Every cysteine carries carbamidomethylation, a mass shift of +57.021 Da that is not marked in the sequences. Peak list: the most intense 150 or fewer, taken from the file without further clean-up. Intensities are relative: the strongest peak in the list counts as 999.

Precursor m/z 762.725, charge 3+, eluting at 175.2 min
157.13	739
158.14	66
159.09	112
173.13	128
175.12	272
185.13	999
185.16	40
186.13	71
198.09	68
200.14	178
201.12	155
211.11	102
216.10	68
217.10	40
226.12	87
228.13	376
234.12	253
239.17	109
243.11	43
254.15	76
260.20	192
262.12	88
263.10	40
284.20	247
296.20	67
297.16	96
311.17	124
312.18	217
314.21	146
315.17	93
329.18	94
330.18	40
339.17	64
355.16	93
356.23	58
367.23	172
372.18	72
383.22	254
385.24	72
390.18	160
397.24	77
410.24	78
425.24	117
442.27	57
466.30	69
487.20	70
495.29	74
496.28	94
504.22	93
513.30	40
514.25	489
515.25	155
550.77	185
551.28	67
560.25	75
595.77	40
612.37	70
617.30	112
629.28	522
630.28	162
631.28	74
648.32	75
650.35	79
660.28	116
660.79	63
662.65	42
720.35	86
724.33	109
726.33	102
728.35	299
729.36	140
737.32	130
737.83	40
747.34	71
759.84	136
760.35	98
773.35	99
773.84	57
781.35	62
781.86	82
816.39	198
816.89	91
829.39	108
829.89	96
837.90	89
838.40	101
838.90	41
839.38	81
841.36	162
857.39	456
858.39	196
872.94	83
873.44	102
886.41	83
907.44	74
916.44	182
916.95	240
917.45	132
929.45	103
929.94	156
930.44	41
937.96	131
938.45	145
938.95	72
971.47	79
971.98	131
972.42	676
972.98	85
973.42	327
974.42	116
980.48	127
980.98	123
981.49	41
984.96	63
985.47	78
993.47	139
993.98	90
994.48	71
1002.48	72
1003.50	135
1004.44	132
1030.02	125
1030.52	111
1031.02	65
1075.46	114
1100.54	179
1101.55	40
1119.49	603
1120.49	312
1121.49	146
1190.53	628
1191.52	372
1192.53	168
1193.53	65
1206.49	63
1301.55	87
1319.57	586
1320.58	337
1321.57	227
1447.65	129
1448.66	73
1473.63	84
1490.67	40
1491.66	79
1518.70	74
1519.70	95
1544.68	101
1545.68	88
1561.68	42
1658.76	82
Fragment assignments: 175.12 y1; 312.18 y2; 383.22 y3; 514.25 y4; 629.28 y5; 728.35 y6; 857.39 y7; 972.42 y8; 1119.49 y9; 560.25 y9^2; 1190.53 y10; 595.77 y10^2; 1319.57 y11; 660.28 y11^2; 1447.65 y12; 724.33 y12^2; 1518.70 y13; 759.84 y13^2; 816.39 y14^2; 872.94 y15^2; 916.44 y16^2; 980.48 y17^2; 1030.02 y18^2; 228.13 b2; 839.38 y7-18; 1301.55 y11-18; 907.44 y16-18^2; 971.47 y17-18^2; 200.14 a2; 157.13 internal LA-28; 173.13 internal SL-28; 185.13 internal LA; 198.09 internal QS-18; 201.12 internal SL; 216.10 internal QS; 263.10 internal FD; 296.20 internal SLL-18; 297.16 internal VQS-18; 311.17 internal QSL-18; 314.21 internal SLL; 315.17 internal VQS; 329.18 internal QSL; 385.24 internal SLLA; 158.14 internal LA-28 M+1; 186.13 internal LA M+1; 330.18 internal QSL M+1; 515.25 y4 M+1; 630.28 y5 M+1; 631.28 y5 M+2; 660.79 y11^2 M+1; 816.89 y14^2 M+1; 858.39 y7 M+1; 873.44 y15^2 M+1; 916.95 y16^2 M+1; 917.45 y16^2 M+2; 971.98 y17-18^2 M+1; 973.42 y8 M+1; 974.42 y8 M+2; 980.98 y17^2 M+1; 981.49 y17^2 M+2; 1030.52 y18^2 M+1; 1031.02 y18^2 M+2; 1120.49 y9 M+1; 1121.49 y9 M+2; 1191.52 y10 M+1; 1192.53 y10 M+2; 1193.53 y10 M+3; 1320.58 y11 M+1; 1448.66 y12 M+1; 1519.70 y13 M+1
Shortlist:
* (+43.01)-ALVQSLLAKEAFDEVDMAHR (prob. 99%)
Mods: carbamylation on the N-terminus
Elemental formula: C99H160N28O32S
Theoretical neutral mass: 2285.1474 Da
Explained intensity: 65%
Bond coverage: 18 of 19
Neutral mass: 2285.153 Da
Residues whose order the peaks leave open: A1-L2

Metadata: The biological material was derived from Homo sapiens. The proteins underwent trypsin digestion. Precursor fragmentation: HCD.